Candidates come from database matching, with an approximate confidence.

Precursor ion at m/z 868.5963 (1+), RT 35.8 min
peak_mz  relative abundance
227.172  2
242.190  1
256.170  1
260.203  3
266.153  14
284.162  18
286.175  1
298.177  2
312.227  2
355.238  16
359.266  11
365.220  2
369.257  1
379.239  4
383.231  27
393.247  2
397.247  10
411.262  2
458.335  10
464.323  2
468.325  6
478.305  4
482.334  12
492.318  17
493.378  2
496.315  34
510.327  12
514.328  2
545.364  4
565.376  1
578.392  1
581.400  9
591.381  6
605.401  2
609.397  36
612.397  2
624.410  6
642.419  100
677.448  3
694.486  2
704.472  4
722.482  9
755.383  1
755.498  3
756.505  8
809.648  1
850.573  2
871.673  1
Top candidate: LLPSVVLK
P(correct): 0.99
Close rivals: none in contention
Error: +11.1 ppm
Bond coverage: 7 of 7
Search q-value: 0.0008
Source protein: Proheparin-binding EGF-like growth factor (HBEGF, Q99075)
Location: 3-10
Organism: Homo sapiens
Observed mass: 867.589 Da
Order not shown by the fragments: none
Ions assigned: 227.172 -> b2, 242.190 -> y2-H2O, 260.203 -> y2, 266.153 -> PSV-H2O internal, 284.162 -> PSV internal, 286.175 -> SVV internal, 298.177 -> LPS internal, 312.227 -> VVL internal, 359.266 -> y3, 383.231 -> PSVV internal, 393.247 -> b4-H2O, 397.247 -> LPSV internal, 411.262 -> b4, 458.335 -> y4, 482.334 -> a5, 492.318 -> b5-H2O, 496.315 -> PSVVL internal, 510.327 -> b5, 545.364 -> y5, 581.400 -> a6, 591.381 -> b6-H2O, 609.397 -> b6, 624.410 -> y6-H2O, 642.419 -> y6, 694.486 -> a7, 704.472 -> b7-H2O, 722.482 -> b7, 755.498 -> y7, 850.573 -> prec-H2O

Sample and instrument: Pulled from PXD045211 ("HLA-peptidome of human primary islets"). The sample under study is from Homo sapiens. The study asks how interferon-alpha changes the HLA class I peptide repertoire presented by pancreatic beta cells, relevant to type 1 diabetes. This dataset holds the validation arm: HLA-I-bound peptides eluted from untreated primary human islet preparations from two non-diabetic donors, each injected twice. Sample conditions: material: pancreatic islets; clinical group: non-diabetic donor; treatment: none (untreated); extract: HLA class I-bound peptides (W6/32 immunoprecipitation). Keep in mind that nobody digested this sample with a protease before measuring it. Mass spectrometer used: timsTOF SCP.